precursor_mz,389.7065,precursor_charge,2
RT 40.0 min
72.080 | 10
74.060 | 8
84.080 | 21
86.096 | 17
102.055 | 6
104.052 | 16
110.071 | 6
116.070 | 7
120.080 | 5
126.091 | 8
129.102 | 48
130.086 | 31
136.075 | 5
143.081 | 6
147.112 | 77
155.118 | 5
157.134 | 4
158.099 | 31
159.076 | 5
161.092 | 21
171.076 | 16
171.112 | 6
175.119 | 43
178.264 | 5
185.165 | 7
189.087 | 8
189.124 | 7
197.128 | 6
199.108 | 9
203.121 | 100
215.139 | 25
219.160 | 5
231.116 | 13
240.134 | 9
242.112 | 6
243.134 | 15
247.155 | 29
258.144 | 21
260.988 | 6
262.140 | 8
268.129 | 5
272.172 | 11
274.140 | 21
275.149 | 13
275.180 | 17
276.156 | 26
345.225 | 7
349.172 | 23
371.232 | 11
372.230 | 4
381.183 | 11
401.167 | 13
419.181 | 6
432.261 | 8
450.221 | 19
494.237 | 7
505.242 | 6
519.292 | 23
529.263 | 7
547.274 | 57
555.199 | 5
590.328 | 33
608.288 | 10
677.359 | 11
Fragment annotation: 74.06 = a_1; 86.10 = imm. L/I; 161.09 = a_2; 171.08 = b_2-H2O; 175.12 = y_1; 189.09 = b_2; 240.13 = int. SIG-H2O; 242.11 = b_3-H2O; 258.14 = int. SIG; 345.23 = y_3; 432.26 = y_4; 519.29 = y_5; 529.26 = b_6-H2O; 547.27 = b_6; 590.33 = y_6; 677.36 = y_7
ID: TSASSIGR [99%]
Mods: none
Chemical formula: C30H55N11O13
Calculated mass: 777.3981 Da
Precursor mass error: +0.5 ppm
Matched intensity: 28%
Bonds covered: 7 of 7
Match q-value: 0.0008
Precursor neutral mass: 777.398 Da

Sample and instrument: Sample details: organism: Saccharomyces cerevisiae. The enzyme used for digestion was trypsin. Fragmentation by HCD.